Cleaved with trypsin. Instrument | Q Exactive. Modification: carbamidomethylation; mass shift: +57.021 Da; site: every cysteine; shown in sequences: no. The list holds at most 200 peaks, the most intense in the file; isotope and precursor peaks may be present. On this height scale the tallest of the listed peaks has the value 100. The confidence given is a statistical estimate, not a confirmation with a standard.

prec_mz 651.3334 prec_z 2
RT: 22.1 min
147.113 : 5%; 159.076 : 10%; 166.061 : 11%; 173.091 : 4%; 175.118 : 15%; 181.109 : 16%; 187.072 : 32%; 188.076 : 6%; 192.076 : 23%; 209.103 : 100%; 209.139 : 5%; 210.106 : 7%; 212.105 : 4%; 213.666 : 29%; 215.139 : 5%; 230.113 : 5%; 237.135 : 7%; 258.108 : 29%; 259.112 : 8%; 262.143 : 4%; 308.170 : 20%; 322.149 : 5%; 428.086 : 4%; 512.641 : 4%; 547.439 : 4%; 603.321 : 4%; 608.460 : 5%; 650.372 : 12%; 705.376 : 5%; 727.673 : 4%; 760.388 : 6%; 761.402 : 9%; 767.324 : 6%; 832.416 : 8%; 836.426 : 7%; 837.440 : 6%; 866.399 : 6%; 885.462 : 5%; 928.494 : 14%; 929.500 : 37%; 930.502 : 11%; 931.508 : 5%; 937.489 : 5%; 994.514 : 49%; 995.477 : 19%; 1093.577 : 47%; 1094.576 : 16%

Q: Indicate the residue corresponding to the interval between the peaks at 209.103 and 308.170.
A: Measured gap 99.067 versus residue mass 99.068: a match to valine (V).

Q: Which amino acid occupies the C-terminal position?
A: Arginine, i.e. R.

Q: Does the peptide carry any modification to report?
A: No, none to report.

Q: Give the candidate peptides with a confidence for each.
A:
- AHVGTMSATLASR (secure, 99%)

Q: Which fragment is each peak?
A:
| m/z | ion |
|---|---|
| 175.118 | y1 |
| 705.376 | y7 |
| 836.426 | y8 |
| 937.489 | y9 |
| 994.514 | y10 |
| 1093.577 | y11 |
| 209.103 | b2 |
| 308.170 | b3 |
| 181.109 | a2 |
| 159.076 | int GT |
| 173.091 | int AT |
| 209.139 | int HV-CO |
| 215.139 | int TL |
| 237.135 | int HV |
| 210.106 | b2 13C |
| 1094.576 | y11 13C |

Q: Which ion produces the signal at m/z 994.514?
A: Ion: y10. m/z: 994.514. Corresponds to the last 10 residues (GTMSATLASR), charge 1+.

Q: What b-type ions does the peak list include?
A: b2 and b3.

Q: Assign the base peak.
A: m/z 209.103 corresponds to b2, i.e. the first 2 residues (AH), charge 1+.

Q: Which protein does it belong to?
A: ATP synthase subunit b (atpF, P9WPV5), residues 146 to 158.